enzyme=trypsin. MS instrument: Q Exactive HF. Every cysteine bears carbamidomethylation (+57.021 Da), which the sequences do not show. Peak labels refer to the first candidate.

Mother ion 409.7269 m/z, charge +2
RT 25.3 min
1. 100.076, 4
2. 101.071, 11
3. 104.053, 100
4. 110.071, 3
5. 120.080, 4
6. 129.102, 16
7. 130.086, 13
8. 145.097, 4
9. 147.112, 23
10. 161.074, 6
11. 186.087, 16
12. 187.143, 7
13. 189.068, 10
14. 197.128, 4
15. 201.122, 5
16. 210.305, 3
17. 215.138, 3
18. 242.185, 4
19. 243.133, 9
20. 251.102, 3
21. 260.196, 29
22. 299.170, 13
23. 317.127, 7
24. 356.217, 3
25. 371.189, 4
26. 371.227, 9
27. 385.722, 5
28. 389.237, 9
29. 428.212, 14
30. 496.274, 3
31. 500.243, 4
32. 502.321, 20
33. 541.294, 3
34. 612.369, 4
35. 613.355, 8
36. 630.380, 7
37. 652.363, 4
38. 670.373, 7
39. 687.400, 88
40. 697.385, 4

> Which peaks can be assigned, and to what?
147.112 -> y1, 260.196 -> y2, 389.237 -> y3, 502.321 -> y4, 630.380 -> y5, 687.400 -> y6, 189.068 -> b2, 317.127 -> b3, 129.102 -> y1-18, 130.086 -> y1-17, 242.185 -> y2-18, 371.227 -> y3-18, 612.369 -> y5-18, 613.355 -> y5-17, 670.373 -> y6-17, 161.074 -> a2, 186.087 -> GQ internal, 215.138 -> LE-28 internal, 243.133 -> LE internal, 299.170 -> GQL internal, 356.217 -> LEL internal, 371.189 -> QLE internal, 428.212 -> GQLE internal, 101.071 -> Imm-Q, 104.053 -> Imm-M

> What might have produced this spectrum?
MGQLELK
Reliability: confident

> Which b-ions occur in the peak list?
b2 and b3.